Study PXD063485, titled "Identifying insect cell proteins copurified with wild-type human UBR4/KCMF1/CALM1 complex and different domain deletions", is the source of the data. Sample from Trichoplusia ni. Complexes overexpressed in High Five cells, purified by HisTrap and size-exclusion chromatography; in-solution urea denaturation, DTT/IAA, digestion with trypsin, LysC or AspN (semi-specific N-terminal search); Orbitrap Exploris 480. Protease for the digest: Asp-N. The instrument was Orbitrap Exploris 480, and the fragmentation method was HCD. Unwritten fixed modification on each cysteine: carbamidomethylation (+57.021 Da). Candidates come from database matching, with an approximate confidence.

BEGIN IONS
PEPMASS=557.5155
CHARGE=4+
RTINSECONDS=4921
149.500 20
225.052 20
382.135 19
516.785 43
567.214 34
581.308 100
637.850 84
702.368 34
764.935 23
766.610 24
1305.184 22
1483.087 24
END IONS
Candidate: DEHANEQELEAGMRSLRLE [very likely, 90%]
PTMs: none | Formula: C90H147N29O35S | Backbone bonds with an ion: 6 of 18 | Source protein: Serine/threonine-protein phosphatase 6 regulatory subunit 3-A-like (LOC113500187, A0A7E5W7U5) | Protein positions: 765-783 | Precursor neutral mass: 2226.033 Da
What each peak is: 382.135 [b3+], 516.785 [y9++], 567.214 [b5+], 581.308 [y10++], 637.850 [y11++], 702.368 [y12++]